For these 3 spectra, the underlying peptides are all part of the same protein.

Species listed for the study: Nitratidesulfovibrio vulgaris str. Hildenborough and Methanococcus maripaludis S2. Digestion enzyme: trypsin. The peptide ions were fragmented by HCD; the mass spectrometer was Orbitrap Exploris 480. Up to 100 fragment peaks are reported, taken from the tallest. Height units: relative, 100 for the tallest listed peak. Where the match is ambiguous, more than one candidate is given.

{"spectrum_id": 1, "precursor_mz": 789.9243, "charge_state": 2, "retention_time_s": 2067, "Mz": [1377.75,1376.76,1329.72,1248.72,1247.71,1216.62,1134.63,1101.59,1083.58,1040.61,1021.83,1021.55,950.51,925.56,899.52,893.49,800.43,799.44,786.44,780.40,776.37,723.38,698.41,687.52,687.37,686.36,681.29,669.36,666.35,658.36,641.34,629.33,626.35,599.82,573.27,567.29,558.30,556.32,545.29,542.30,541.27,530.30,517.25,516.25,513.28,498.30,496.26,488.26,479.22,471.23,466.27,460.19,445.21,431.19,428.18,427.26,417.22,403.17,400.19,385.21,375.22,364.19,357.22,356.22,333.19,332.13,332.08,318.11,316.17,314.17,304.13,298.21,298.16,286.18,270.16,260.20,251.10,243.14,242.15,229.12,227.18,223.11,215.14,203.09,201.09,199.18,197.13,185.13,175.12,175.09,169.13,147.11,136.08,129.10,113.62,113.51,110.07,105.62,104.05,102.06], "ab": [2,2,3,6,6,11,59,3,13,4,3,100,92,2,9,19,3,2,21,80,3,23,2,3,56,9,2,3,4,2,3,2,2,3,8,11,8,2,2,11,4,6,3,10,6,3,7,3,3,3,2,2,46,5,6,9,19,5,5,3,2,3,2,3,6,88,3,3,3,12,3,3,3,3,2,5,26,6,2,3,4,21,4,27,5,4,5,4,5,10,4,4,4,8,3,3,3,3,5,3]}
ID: MAEIIAGLGGVAYSAR
Match probability: 0.99
Peaks accounted for:
y1	175.12
y3	333.19
y4	496.26
y5	567.29
y6	666.35
y7	723.38
y8	780.40
y9	893.49
y10	950.51
y11	1021.55
y12	1134.63
y13	1247.71
y14	1376.76
b2	203.09
b3	332.13
b4	445.21
b5	558.30
b6	629.33
b7	686.36
b8	799.44
b12	1083.58
a2	175.09
a3	304.13
a4	417.22
a5	530.30
a7	658.36
IA internal	185.13
II-CO internal	199.18
AE internal	201.09
EI-CO internal	215.14
YS-CO internal	223.11
II internal	227.18
IAG internal	242.15
EI internal	243.14
YS internal	251.10
AEI internal	314.17
AEII internal	427.26
immonium E	102.06
immonium M	104.05
immonium Y	136.08
y13 M+1	1248.72

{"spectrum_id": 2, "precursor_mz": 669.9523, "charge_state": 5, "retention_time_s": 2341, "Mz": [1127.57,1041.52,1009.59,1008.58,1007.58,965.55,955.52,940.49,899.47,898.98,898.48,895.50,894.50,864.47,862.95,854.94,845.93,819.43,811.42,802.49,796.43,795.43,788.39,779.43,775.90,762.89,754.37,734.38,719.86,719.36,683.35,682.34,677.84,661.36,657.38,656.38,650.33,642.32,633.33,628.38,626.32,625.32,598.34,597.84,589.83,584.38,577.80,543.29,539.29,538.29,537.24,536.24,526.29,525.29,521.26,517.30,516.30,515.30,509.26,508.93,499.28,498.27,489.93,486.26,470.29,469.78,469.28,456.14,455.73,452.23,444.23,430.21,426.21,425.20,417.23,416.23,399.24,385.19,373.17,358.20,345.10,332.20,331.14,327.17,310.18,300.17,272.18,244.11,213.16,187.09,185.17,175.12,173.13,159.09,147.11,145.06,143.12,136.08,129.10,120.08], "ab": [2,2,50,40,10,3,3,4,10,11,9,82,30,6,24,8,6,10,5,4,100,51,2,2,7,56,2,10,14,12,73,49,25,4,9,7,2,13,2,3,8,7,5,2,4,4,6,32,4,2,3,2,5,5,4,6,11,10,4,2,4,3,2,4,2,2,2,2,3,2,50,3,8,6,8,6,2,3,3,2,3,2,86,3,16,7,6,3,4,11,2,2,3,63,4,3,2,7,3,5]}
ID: KDKIVFAYQGDGDLASIGLAEIMHAANRGER
Match probability: 0.99
Peaks accounted for:
y1	175.12
y8 2+	455.73
y9 2+	521.26
y10 2+	577.80
y11 2+	642.32
y12 2+	677.84
y12 3+	452.23
y13 2+	734.38
y13 3+	489.93
y14 2+	762.89
y14 3+	508.93
y15 2+	819.43
y16 2+	862.95
y17 2+	898.48
b5	584.38
b7	802.49
b8	965.55
b11 2+	633.33
b13 2+	719.36
b14 2+	775.90
b15 2+	811.42
b16 2+	854.94
y4-H2O	499.28
y14-NH3 2+	754.37
b16-H2O 2+	845.93
immonium F	120.08
immonium Y	136.08
y14 3+ M+1	509.26
b13 2+ M+1	719.86
y17 2+ M+1	898.98
Looks chimeric with: SGWLVIGSLDYK (2+, m/z 669.36): b2 145.06, y1 147.11, y2 310.18, b3 331.14, y3 425.20, b4 444.23, y4 538.29, b5 543.29, y5 625.32, b6 656.38, y6 682.34, y7 795.43, y8 894.50, y9 1007.58

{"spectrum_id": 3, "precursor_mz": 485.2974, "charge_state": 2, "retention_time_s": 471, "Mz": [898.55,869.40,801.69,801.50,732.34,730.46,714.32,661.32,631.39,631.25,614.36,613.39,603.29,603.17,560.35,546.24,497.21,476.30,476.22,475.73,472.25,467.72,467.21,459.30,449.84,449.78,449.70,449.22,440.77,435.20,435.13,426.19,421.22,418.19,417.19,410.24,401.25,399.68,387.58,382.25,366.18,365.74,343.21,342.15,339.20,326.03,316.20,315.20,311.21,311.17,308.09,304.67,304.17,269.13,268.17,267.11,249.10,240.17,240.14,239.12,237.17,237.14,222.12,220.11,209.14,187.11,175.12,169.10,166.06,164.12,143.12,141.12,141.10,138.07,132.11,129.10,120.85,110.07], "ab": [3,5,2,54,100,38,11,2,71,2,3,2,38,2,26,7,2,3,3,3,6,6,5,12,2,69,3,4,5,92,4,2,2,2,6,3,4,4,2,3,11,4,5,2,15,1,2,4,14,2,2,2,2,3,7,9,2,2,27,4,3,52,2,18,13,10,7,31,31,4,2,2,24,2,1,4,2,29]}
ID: APAVATGVKR
Match probability: 0.99
Peaks accounted for:
y1	175.12
y4	459.30
y5	560.35
y6	631.39
y6 2+	316.20
y7	730.46
y7 2+	365.74
y8	801.50
y8 2+	401.25
y9	898.55
y9 2+	449.78
b2	169.10
b3	240.14
b4	339.20
b5	410.24
y6-NH3	614.36
y9-H2O 2+	440.77
b3-H2O	222.12
a2	141.10
a4	311.21
a5	382.25
PAV internal	268.17
Looks chimeric with: VHEMERPA (2+, m/z 484.74): y2 187.11, b2 237.14, y3 343.21, b3 366.18, y4 472.25, y5 603.29, y6 732.34, y7 869.40

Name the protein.
Pyruvate ferredoxin/flavodoxin oxidoreductase, beta subunit, putative (DVU_3348, Q725S6, Nitratidesulfovibrio vulgaris).

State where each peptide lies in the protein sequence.
APAVATGVKR (66-75), KDKIVFAYQGDGDLASIGLAEIMHAANRGER (78-108), MAEIIAGLGGVAYSAR (154-169).

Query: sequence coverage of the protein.
Coverage by residue: 57 of 245 (23%).